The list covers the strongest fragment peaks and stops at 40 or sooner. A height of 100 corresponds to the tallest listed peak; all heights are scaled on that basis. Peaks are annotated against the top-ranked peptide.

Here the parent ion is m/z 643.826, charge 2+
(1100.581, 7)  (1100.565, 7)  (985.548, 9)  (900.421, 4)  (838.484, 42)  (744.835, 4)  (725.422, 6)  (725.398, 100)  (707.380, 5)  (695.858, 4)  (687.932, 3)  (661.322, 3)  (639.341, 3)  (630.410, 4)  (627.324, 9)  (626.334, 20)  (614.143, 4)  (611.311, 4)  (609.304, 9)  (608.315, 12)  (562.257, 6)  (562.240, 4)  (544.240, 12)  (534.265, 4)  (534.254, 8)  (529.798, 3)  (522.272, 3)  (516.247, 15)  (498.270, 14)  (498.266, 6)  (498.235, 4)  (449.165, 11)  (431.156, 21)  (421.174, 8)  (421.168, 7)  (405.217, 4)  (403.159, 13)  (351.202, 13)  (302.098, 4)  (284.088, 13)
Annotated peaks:
b3-H2O: 284.088
b3: 302.098
y3: 351.202
a4: 421.174
b4-H2O: 431.156
b4: 449.165
y4: 498.270
internal VQFF: 522.272
a5: 534.254
b5-H2O: 544.240
b5: 562.257
y5-NH3: 609.304
y5: 626.334
b6: 661.322
y6: 725.398
y7: 838.484
y8: 985.548
y9: 1100.581
First choice: EGDFIVQFFGK (0.99)
PTMs: none
Calculated mass: 1285.6343 Da
Observed mass: 1285.637 Da
Order taken from the database: E1-G2, F9-K11

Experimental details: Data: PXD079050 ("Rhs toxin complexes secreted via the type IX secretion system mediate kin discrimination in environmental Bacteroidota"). Biological source: Chryseobacterium nematophagum. Conditions of this sample: material: culture supernatant (secreted proteins); time: overnight culture; extract: TCA precipitation. Proteolysis: trypsin. What were the spectra measured on? timsTOF HT.